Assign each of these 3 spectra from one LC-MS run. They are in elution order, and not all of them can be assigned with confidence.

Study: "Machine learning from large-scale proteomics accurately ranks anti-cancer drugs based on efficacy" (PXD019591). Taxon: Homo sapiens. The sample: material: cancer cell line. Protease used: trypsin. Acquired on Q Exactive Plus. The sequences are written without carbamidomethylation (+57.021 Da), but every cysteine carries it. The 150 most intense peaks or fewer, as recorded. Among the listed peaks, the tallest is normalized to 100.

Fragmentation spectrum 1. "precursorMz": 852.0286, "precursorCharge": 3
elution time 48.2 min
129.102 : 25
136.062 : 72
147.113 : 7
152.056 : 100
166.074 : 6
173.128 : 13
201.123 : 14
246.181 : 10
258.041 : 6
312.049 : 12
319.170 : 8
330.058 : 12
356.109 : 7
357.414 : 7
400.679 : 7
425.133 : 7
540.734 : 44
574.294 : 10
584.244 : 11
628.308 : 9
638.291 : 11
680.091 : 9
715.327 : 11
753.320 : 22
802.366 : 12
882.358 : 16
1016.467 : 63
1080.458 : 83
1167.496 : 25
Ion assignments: y10 1080.46; y10-CH4SO 1016.47; y10++ 540.73; y11 1167.50; y7 753.32; y8 882.36; b2 201.12; a2 173.13; b8-H3PO4 802.37; y6 638.29; y11++ 584.24; y6-CH4SO 574.29; y3 319.17
Peptide matches: {"SLSKS(ph)DSDLLTCSPTEDATM(ox)GSR": 0.30, "SLSKSDS(ph)DLLTCSPTEDATM(ox)GSR": 0.25, "SLS(ph)KSDSDLLTCSPTEDATM(ox)GSR": 0.25}

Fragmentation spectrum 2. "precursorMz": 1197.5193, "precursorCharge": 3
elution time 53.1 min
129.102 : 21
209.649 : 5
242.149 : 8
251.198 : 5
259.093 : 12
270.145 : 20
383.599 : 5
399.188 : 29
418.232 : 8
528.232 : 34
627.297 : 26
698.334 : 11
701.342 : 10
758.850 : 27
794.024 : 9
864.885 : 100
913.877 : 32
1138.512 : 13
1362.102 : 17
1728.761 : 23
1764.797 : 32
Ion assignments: y17-H3PO4++ 864.89; b5 528.23; b18 1764.80; y17++ 913.88; b4 399.19; y15-H3PO4++ 758.85; b6 627.30; y17-H3PO4 1728.76; y1-H2O 129.10; b3 270.15; internal-EE 259.09; b7 698.33; y7-H3PO4 701.34; a3 242.15; y4 418.23
Peptide matches: {"(ac)-AGVEEVAASGSHLNGDLDPDDREEGAAST(ph)AEEAAK": 0.50, "(ac)-AGVEEVAASGSHLNGDLDPDDREEGAAS(ph)TAEEAAK": 0.40}

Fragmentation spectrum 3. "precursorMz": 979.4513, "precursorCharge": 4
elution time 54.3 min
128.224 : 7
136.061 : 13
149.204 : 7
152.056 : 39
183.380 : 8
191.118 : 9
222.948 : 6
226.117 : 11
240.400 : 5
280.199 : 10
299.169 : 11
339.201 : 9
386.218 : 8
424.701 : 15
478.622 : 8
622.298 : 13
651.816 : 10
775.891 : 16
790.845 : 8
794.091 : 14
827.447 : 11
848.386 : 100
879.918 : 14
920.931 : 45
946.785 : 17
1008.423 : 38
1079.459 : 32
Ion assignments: y7 848.39; y16++ 920.93; y8 1008.42; y9 1079.46; y7++ 424.70; y5 622.30; b8 827.45; internal-QLG 299.17; internal-PQ 226.12; a2 191.12; internal-PQL 339.20
Peptide matches: {"AFPQLGGRPGPEGEGS(ph)LESQPPPLQTQACPESSCLR": 0.35, "AFPQLGGRPGPEGEGSLES(ph)QPPPLQTQACPESSCLR": 0.20}